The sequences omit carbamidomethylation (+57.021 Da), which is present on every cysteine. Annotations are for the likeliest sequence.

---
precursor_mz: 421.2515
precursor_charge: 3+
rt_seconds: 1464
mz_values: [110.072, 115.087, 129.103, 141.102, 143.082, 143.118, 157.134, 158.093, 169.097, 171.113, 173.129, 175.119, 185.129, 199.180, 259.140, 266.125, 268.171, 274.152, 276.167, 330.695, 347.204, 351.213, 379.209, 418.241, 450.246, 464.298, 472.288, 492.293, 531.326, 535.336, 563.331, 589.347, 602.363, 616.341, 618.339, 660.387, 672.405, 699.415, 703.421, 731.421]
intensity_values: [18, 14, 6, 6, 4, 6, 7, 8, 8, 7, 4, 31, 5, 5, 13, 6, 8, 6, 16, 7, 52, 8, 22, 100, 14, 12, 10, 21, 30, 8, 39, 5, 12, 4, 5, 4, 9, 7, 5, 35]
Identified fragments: immonium H at 110.072; int AA-CO at 115.087; int AP-CO at 141.102; int AA at 143.082; a2 at 143.118; int IA-CO at 157.134; y1-NH3 at 158.093; int AP at 169.097; b2 at 171.113; y1 at 175.119; int IA at 185.129; y2-NH3 at 259.140; int GAH at 266.125; y2 at 276.167; b7++ at 330.695; y3 at 347.204; a4 at 351.213; b4 at 379.209; y4 at 418.241; a5 at 464.298; b5 at 492.293; y5 at 531.326; a6 at 535.336; b6 at 563.331; y6 at 602.363; b7 at 660.387; y7 at 699.415; a8 at 703.421; b8 at 731.421
Sequence: LGAHIAPALAATR
Est. probability: 0.99
Mods: none
Molecular formula: C56H96N18O15
Monoisotopic mass: 1260.7303 Da
Precursor error: +1.9 ppm
Bonds covered: 10 of 12
From protein: Lipoprotein (MXAN_5296, Q1D1M6)
Position in protein: 279-291
Protein's organism: Myxococcus xanthus
Neutral mass: 1260.733 Da
Order not fixed by the main ion series: L1-G2, A3-H4

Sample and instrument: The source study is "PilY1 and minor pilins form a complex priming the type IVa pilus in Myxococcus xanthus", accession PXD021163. Organism(s): Myxococcus xanthus DK 1622. Sample conditions: strain: DK1622 derivative. Cleaved with trypsin. Instrument of acquisition: Q Exactive.